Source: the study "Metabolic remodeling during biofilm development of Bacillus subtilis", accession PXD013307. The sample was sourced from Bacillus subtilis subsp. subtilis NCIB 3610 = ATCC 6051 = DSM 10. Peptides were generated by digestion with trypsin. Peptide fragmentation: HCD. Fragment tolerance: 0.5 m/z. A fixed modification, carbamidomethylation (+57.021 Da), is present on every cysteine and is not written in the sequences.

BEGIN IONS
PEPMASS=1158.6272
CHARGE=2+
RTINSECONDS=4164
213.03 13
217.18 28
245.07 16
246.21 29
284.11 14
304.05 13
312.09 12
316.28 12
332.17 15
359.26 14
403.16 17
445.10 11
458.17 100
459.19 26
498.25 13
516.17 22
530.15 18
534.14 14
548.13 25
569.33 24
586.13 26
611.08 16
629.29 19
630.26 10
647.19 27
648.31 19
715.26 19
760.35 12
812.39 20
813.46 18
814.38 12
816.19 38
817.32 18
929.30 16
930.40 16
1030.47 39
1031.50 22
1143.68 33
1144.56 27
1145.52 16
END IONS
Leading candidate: MISSEVLNSIVLTLTEQPDVK - secure, 99%
Modified residues: none
Calculated mass: 2315.2294 Da
Explained intensity: 67%
Bonds covered: 13 of 20
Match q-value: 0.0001
Protein match: Spore germination protein GerM (gerM, P39072)
Residues: 311-331
Measured neutral mass: 2315.240 Da
Residues whose order the peaks leave open: M1-I2, S4-E5, N8-V11, P18-D19, V20-K21
Peak identities: a2 (217.18), b2 (245.07), y2 (246.21), a3 (304.05), b3 (332.17), y4 (458.17), y4 iso1 (459.19), b5-H2O (530.15), b5 (548.13), y5 (586.13), b6-H2O (629.29), b6-H2O iso1 (630.26), b6 (647.19), y6 (715.26), b7 (760.35), y7 (816.19), y7 iso1 (817.32), y8 (929.30), y9 (1030.47), y9 iso1 (1031.50), y10 (1143.68), y10 iso1 (1144.56)